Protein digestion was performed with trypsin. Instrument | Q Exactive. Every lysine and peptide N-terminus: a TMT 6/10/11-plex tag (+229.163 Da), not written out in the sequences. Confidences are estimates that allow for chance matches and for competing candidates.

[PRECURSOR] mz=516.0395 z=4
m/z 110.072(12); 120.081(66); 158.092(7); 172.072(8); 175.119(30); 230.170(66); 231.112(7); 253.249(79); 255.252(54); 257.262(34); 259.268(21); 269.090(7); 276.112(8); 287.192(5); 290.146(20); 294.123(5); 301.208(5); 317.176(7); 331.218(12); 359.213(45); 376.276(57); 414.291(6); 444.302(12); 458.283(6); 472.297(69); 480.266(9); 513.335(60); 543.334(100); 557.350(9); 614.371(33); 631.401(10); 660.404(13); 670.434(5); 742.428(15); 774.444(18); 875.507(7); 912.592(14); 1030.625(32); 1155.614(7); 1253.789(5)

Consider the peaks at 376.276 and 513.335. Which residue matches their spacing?
It works out to 137.059, which fits histidine (H) (residue mass 137.059).

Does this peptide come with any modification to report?
No modification to report.

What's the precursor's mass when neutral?
M = (m/z − 1.00728) × 4 = 2060.129 Da.

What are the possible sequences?
ELAAQFGNNLNFHK (99%)

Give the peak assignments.
imm. H	110.072
imm. F	120.081
internal-GN	172.072
tag ion	230.170
a1	331.218
b1	359.213
y1	376.276
a2	444.302
b2	472.297
y2	513.335
b3	543.334
b4	614.371
y3	660.404
b5	742.428
y4	774.444
y8-NH3	1155.614

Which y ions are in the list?
y1, y2, y3 and y4.

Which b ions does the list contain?
b1, b2, b3, b4 and b5.